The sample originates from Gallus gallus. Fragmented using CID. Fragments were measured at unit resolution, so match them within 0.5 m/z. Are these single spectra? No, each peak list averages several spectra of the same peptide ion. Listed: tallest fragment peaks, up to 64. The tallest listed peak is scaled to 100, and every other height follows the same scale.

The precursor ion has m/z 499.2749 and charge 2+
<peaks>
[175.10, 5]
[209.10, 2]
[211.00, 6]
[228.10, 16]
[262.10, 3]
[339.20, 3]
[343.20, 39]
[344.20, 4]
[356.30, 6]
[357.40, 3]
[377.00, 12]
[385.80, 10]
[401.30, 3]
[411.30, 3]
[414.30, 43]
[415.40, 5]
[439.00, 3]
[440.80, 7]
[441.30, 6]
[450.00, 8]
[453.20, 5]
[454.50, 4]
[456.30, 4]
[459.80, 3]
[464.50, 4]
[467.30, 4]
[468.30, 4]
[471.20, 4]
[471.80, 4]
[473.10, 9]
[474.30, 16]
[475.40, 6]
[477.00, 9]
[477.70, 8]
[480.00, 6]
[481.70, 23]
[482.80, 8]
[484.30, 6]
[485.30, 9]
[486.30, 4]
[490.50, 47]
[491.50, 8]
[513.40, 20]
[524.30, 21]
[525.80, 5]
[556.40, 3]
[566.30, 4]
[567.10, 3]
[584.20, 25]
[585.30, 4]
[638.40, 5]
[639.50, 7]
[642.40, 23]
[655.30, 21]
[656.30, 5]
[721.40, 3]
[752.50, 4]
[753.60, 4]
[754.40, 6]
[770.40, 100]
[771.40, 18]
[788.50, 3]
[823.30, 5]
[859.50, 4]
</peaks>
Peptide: VQQEVAPAR
Match probability: 0.99
Mods: none
Molecular formula: C42H72N14O14
Monoisotopic mass: 996.5352 Da
Explained intensity: 63%
Cleavages seen: 6 of 8
Protein: Ovocleidin-116 (F1NSM7)
Matched peaks: y1 = 175.10, b2-17 = 211.00, b2 = 228.10, b3-17 = 339.20, y3 = 343.20, b3 = 356.30, y7^2 = 385.80, y4 = 414.30, y4 isotope = 415.40, b4-18 = 467.30, b4 = 485.30, parent-18^2 = 490.50, y5 = 513.40, b5-18 = 566.30, b5 = 584.20, b5 isotope = 585.30, b6-17 = 638.40, y6 = 642.40, b6 = 655.30, b6 isotope = 656.30, y7 = 770.40, y7 isotope = 771.40, b8 = 823.30